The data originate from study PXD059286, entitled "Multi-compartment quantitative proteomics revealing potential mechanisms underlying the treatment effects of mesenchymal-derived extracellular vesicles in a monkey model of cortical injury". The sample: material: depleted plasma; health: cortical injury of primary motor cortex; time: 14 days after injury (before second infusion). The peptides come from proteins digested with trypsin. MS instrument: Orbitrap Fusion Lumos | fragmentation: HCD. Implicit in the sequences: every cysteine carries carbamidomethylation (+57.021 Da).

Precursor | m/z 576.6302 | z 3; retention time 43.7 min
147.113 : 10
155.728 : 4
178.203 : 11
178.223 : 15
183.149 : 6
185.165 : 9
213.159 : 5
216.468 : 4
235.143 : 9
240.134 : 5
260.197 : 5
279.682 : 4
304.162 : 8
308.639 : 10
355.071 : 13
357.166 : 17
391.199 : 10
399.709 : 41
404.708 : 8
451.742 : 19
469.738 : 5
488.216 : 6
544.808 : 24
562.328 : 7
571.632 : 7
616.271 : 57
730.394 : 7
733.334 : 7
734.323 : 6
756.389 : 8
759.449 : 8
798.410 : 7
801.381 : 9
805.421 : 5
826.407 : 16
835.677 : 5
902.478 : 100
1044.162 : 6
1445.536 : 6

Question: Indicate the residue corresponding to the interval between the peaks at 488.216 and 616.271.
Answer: The spacing of 128.055 matches glutamine (Q), whose residue mass is 128.059.

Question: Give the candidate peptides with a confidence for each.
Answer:
- SEDRQPLPGQQMTLK (confidence 99%)

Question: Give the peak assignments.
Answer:
m/z 147.11: y(1)
m/z 260.20: y(2)
m/z 308.64: b(5)^2
m/z 357.17: b(6)^2
m/z 404.71: b(7)-H2O^2
m/z 451.74: y(8)^2
m/z 488.22: b(4)
m/z 616.27: b(5)
m/z 730.39: y(6)-H2O
m/z 798.41: a(7)
m/z 805.42: y(7)
m/z 826.41: b(7)
m/z 902.48: y(8)